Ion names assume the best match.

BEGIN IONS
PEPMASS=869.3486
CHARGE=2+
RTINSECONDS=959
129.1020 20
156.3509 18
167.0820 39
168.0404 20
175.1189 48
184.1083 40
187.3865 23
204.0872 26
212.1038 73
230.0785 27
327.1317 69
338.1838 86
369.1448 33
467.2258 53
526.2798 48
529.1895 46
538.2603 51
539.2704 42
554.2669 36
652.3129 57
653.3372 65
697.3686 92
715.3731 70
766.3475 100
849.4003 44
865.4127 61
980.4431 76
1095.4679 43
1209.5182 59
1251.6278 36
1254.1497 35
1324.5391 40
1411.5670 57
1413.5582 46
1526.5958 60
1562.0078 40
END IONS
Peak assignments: y1 175.1189, y2 338.1838, y3 467.2258, y4 538.2603, y5 652.3129, y6 766.3475, y7 865.4127, y8 980.4431, y9 1095.4679, y10 1209.5182, y11 1324.5391, y12 1411.5670, y13 1526.5958, b2 212.1038, b3 327.1317, b5 529.1895, a2 184.1083, int. ND 230.0785
Leading candidate: PNDSDNDDVNNAEYR
Est. probability: 0.99
Elemental formula: C68H100N22O32
Monoisotopic mass: 1736.6874 Da
Precursor error: -2.7 ppm
Explained intensity: 59%
Cleavages seen: 13 of 14
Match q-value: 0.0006

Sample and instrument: Proteins were cut into peptides with trypsin. Peptides were fragmented with HCD.